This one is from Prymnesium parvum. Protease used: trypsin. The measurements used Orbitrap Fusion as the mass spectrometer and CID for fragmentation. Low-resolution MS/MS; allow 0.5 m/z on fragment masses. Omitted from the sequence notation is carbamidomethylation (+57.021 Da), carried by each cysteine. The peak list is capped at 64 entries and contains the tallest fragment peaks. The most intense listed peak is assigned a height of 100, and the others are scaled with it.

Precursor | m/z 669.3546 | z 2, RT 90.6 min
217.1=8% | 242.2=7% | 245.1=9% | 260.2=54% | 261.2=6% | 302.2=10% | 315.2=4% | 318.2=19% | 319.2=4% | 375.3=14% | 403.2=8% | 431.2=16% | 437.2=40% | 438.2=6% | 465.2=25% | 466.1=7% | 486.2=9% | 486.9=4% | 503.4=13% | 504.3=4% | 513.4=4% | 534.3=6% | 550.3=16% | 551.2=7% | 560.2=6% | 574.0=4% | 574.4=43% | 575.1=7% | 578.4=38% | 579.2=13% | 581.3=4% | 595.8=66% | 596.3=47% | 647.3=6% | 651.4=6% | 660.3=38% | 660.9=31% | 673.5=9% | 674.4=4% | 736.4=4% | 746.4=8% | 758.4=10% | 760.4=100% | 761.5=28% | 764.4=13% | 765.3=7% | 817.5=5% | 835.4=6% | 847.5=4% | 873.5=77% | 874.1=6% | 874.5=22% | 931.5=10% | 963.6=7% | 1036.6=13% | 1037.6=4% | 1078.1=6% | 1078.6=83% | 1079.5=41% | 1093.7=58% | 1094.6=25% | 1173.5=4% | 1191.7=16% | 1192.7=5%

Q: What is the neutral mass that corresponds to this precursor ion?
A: 1336.695 Da, obtained as 2 × (m/z − 1.00728).

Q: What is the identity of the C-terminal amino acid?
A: Lysine, K.

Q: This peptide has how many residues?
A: Its length is 12 residues.

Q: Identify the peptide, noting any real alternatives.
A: FPGYLSVAQDIK, 0.99

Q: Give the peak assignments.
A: 260.2 -> y2, 375.3 -> y3, 503.4 -> y4, 574.4 -> y5, 673.5 -> y6, 760.4 -> y7, 873.5 -> y8, 1036.6 -> y9, 1093.7 -> y10, 595.8 -> y11^2+, 245.1 -> b2, 302.2 -> b3, 465.2 -> b4, 578.4 -> b5, 764.4 -> b7, 835.4 -> b8, 963.6 -> b9, 1078.6 -> b10, 1191.7 -> b11, 242.2 -> y2-18, 486.2 -> y4-17, 560.2 -> b5-18, 746.4 -> b7-18, 817.5 -> b8-18, 217.1 -> a2, 550.3 -> a5, 437.2 -> y8^2+ or a4, 660.3 -> p-18^2+, 466.1 -> b4 13C, 504.3 -> y4 13C, 579.2 -> b5 13C, 674.4 -> y6 13C, 761.5 -> y7 13C, 765.3 -> b7 13C, 1037.6 -> y9 13C, 1079.5 -> b10 13C, 1094.6 -> y10 13C, 1192.7 -> b11 13C

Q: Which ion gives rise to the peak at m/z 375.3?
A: Peak at m/z 375.3, assigned y3: the last 3 residues (DIK), charge 1+.

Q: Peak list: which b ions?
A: b2, b3, b4, b5, b7, b8, b9, b10 and b11.

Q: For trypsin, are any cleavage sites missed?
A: Count: 0.

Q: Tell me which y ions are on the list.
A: y2, y3, y4, y5, y6, y7, y8, y9, y10 and y11.